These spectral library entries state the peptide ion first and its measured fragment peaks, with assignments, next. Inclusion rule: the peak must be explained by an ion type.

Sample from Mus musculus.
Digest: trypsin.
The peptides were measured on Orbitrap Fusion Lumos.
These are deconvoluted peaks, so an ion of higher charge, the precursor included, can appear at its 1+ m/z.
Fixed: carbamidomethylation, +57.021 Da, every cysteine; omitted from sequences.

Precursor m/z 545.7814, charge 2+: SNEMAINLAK
129.102 33 y1-H2O
147.112 27 y1
185.055 33 b2-NH3
202.082 82 b2
218.150 26 y2
299.172 41 internal AIN
314.099 48 b3-NH3
331.128 36 b3
445.277 41 y4
558.362 37 y5
629.399 100 y6
760.438 62 y7
889.477 30 y8
Chance of being right: 99%

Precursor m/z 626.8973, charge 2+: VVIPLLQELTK
147.113 1 y1
171.149 22 a2
183.149 8 internal IP-CO
199.144 40 b2
211.144 6 internal IP
248.160 2 y2
258.109 1 internal QE
312.228 2 b3
324.229 3 internal IPL
361.248 2 y3
371.194 2 internal LQE
452.287 3 internal PLLQ
484.279 1 internal LLQE
490.289 3 y4
527.831 3 y9^2
581.329 7 internal PLLQE
600.338 1 y5-H2O
601.320 1 y5-NH3
618.346 6 y5
694.414 6 internal PLLQEL
731.429 15 y6
844.512 10 y7
923.552 2 y8-H2O
941.565 100 y8
1054.649 9 y9
Chance of being right: 99%